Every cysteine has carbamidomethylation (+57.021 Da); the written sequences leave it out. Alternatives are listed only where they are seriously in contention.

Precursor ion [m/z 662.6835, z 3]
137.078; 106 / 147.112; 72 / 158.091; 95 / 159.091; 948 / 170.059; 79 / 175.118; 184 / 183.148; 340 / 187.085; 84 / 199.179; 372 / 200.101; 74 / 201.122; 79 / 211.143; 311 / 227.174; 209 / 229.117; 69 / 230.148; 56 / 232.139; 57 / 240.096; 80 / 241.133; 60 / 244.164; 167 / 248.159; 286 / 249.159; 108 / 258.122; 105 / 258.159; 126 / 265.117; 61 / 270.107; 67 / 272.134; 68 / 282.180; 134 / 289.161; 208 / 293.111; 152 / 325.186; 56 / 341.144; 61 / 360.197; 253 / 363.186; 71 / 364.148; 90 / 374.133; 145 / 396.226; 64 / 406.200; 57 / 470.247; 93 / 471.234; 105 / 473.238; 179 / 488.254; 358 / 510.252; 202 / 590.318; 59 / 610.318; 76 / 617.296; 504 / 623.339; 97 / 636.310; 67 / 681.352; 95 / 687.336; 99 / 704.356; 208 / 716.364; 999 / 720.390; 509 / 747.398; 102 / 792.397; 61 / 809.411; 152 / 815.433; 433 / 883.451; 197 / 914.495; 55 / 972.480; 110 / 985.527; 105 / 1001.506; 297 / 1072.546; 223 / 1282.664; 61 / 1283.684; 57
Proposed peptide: LLYEANPLAWVVEQAGGR (prob. 99%)
Elemental formula: C91H140N24O26
Precursor error: -4.2 ppm
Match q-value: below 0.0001
Protein's organism: Nitrospira moscoviensis
Measured neutral mass: 1985.029 Da
Residues whose order the peaks leave open: Y3-A5, P7-L8
Annotated peaks:
y1-NH3	158.091
imm. W	159.091
y1	175.118
internal PL-CO	183.148
a2	199.179
internal QA	200.101
internal VE-CO	201.122
internal PL	211.143
b2	227.174
internal VE	229.117
y2	232.139
internal AW	258.122
internal YE-CO	265.117
y3-NH3	272.134
internal PLA	282.180
y3	289.161
internal YE	293.111
internal NPL	325.186
y4	360.197
internal YEA	364.148
y5-NH3	471.234
y5	488.254
b5	590.318
y6	617.296
b6-NH3	687.336
b6	704.356
y7	716.364
y8	815.433
b8	914.495
b9	985.527
y9	1001.506
y10	1072.546

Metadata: The sample was prepared from Nitrospira moscoviensis. The enzyme used for digestion was trypsin. The mass spectrometer used for acquisition was Q Exactive.